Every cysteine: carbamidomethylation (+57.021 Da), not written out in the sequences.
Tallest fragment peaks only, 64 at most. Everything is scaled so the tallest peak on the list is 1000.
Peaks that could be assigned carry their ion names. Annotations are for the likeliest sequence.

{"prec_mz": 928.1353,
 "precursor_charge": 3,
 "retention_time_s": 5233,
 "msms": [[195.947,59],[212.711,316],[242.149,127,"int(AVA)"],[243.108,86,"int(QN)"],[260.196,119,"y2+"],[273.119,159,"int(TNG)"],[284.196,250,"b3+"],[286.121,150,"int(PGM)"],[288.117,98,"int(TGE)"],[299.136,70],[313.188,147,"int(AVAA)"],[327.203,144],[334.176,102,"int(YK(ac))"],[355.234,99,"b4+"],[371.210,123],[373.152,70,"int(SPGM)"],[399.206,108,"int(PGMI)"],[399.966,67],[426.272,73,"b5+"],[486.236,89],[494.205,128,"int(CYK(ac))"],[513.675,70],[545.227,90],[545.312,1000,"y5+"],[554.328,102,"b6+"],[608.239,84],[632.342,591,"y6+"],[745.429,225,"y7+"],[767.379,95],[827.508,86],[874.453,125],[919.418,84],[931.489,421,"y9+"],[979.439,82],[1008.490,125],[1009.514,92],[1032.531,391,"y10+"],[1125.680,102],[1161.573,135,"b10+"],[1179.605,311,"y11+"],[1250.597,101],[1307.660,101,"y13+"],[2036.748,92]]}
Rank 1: IAVAAQNCYK(ac)VTNGAFTGEISPGMIK
How sure: very strong, 99%
Not ruled out: none close
Calculated mass: 2781.3830 Da | Precursor mass error: +0.4 ppm | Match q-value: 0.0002 | Protein match: Triosephosphate isomerase (Tpi1, P17751) | Residues: 60-85 | Organism: Mus musculus

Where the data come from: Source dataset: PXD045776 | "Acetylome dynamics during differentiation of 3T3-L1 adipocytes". Species of origin: Mus musculus. The sample: strain: 3T3-L1; material: differentiating adipocyte cells; extract: acetyl-lysine peptide immunoaffinity enrichment. Proteins were digested with trypsin. MS/MS acquired on Q Exactive HF.